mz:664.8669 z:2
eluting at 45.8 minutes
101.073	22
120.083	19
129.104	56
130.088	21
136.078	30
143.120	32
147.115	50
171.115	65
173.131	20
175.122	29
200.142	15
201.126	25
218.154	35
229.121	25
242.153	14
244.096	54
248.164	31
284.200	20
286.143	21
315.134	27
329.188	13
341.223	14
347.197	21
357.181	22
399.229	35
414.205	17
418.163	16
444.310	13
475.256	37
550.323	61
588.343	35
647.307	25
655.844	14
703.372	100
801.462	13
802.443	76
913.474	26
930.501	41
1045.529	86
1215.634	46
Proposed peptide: IGLDQVDIQEAK
Chance of being right: 99%
PTMs: none
Molecular formula: C57H97N15O21
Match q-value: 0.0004
Order not fixed by the main ion series: none
Matched peaks: 703.37 (y6), 1045.53 (y9), 802.44 (y7), 171.12 (b2), 129.10 (y1-H2O), 244.10 (internal DQ), 147.12 (y1), 1215.63 (y11), 930.50 (y8), 475.26 (y4), 399.23 (b4), 588.34 (y5), 218.15 (y2), 143.12 (a2), 913.47 (y8-NH3), 201.13 (y2-NH3), 229.12 (internal LD), 101.07 (imm Q), 357.18 (internal LDQ), 286.14 (internal GLD), 347.20 (y3), 130.09 (y1-NH3), 284.20 (b3), 414.21 (internal GLDQ), 200.14 (y2-H2O), 242.15 (internal IQ), 329.19 (y3-H2O)

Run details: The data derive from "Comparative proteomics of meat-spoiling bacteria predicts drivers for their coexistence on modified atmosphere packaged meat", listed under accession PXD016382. For digestion, trypsin was used. The peptide ions were fragmented by HCD; the mass spectrometer was Q Exactive HF-X.